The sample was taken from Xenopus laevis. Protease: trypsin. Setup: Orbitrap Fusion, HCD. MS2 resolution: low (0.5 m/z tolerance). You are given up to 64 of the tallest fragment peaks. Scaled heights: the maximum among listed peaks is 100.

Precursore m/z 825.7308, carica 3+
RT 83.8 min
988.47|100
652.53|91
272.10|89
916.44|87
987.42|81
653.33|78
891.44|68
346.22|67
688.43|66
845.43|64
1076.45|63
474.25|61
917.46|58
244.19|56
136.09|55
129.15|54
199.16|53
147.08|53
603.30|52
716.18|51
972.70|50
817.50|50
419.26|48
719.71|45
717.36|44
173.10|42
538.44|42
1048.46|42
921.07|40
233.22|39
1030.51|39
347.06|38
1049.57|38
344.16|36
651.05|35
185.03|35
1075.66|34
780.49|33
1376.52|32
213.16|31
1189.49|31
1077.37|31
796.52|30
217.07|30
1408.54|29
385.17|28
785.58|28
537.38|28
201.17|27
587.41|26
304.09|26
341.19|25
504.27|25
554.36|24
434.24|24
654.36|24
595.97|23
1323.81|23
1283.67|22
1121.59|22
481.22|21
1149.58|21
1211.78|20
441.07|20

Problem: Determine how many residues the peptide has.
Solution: The peptide has 25 residues.

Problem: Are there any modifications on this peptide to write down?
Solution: Modifications to report: none.

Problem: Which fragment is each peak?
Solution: 147.08 -> y1; 346.22 -> y4; 474.25 -> y6; 603.30 -> y7; 845.43 -> y9; 916.44 -> y10; 987.42 -> y11; 217.07 -> b2; 504.27 -> b5; 481.22 -> b9 2+; 1076.45 -> b10; 1189.49 -> b11; 688.43 -> b13 2+; 780.49 -> b15 2+; 201.17 -> y2-NH3; 917.46 -> y10 M+1; 1077.37 -> b10 M+1

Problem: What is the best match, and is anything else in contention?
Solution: SEESAKDDVDLDALAAEIEGAGAAK - 99%